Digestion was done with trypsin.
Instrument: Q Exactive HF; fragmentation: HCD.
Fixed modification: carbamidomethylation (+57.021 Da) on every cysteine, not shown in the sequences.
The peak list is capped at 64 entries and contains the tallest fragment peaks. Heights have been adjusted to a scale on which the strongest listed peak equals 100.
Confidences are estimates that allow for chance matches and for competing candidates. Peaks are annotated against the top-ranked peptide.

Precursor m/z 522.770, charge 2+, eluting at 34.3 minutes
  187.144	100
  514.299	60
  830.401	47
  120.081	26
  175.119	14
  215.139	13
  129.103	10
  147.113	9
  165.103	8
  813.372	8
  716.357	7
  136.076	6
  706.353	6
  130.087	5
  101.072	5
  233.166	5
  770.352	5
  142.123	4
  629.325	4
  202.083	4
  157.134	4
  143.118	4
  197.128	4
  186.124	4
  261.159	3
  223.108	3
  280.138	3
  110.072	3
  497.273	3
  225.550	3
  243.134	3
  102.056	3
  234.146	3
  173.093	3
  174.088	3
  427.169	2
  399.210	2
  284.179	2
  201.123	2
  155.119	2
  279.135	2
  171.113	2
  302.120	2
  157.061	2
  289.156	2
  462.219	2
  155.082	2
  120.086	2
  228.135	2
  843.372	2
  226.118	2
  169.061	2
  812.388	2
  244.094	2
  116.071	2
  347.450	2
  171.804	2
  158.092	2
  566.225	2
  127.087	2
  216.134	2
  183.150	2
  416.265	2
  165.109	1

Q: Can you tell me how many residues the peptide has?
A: Residue count: 9.

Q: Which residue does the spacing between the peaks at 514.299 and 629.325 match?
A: The spacing of 115.026 matches aspartate (D), whose residue mass is 115.027.

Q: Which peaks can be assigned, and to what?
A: 175.119 is y1 +R, 514.299 is y4 +PLE, 629.325 is y5 +D, 716.357 is y6 +S, 830.401 is y7 +N, 215.139 is b2 +TI, 158.092 is y1-NH3, 497.273 is y4-NH3, 812.388 is y7-H2O, 813.372 is y7-NH3, 197.128 is b2-H2O, 187.144 is a2, 174.088 is int NS-CO, 202.083 is int NS, 228.135 is int IN, 243.134 is int LE, 102.056 is immonium E

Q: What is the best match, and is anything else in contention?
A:
* TINSDPLER, 0.99

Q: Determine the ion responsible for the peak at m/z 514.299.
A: That peak, m/z 514.299, is y4: the last 4 residues (PLER), charge 1+.

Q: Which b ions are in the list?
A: b2.

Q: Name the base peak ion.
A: m/z 187.144 is a2: the first 2 residues (TI), charge 1+, minus CO.

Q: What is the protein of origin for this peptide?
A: F13K23.5 protein (F13K23.5, Q9LPW9, Arabidopsis thaliana), residues 341 to 349; it is shared, with other genes numbering 4.